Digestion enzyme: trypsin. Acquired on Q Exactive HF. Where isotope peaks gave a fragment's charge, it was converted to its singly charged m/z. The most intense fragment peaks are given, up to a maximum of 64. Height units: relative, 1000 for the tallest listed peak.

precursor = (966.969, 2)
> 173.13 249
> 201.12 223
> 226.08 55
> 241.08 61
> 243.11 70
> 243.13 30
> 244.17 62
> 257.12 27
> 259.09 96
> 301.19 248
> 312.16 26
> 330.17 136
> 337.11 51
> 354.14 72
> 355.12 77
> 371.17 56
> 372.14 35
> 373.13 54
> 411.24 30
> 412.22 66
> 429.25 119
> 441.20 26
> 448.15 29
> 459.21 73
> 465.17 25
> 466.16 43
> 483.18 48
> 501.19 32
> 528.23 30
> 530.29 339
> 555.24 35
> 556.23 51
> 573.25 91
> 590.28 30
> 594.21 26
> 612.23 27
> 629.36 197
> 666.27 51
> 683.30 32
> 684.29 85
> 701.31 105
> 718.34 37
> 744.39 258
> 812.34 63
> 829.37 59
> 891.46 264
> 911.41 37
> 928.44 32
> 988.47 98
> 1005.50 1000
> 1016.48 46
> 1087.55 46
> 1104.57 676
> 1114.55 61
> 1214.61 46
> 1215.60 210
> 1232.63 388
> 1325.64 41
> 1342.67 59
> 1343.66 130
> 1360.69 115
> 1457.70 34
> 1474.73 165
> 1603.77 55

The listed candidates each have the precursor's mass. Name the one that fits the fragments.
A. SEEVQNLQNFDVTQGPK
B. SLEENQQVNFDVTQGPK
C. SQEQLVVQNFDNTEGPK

Answer B: SLEENQQVNFDVTQGPK. Ion types: b and y; matched: 11 for A, 20 for B and 2 for C.

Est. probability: 0.99
Peak labels:
* 173.13 = a2
* 201.12 = b2
* 241.08 = int EE-H2O
* 243.11 = int NQ
* 243.13 = int LE
* 244.17 = y2
* 257.12 = int QQ
* 259.09 = int EE
* 301.19 = y3
* 312.16 = b3-H2O
* 330.17 = b3
* 355.12 = int EEN-H2O
* 371.17 = int NQQ
* 373.13 = int EEN
* 411.24 = y4-H2O
* 412.22 = y4-NH3
* 429.25 = y4
* 441.20 = b4-H2O
* 459.21 = b4
* 501.19 = int EENQ
* 530.29 = y5
* 555.24 = b5-H2O
* 556.23 = b5-NH3
* 573.25 = b5
* 629.36 = y6
* 683.30 = b6-H2O
* 684.29 = b6-NH3
* 701.31 = b6
* 744.39 = y7
* 812.34 = b7-NH3
* 829.37 = b7
* 891.46 = y8
* 911.41 = b8-NH3
* 928.44 = b8
* 988.47 = y9-NH3
* 1005.50 = y9
* 1087.55 = y10-NH3
* 1104.57 = y10
* 1214.61 = y11-H2O
* 1215.60 = y11-NH3
* 1232.63 = y11
* 1342.67 = y12-H2O
* 1343.66 = y12-NH3
* 1360.69 = y12
* 1457.70 = y13-NH3
* 1474.73 = y13
* 1603.77 = y14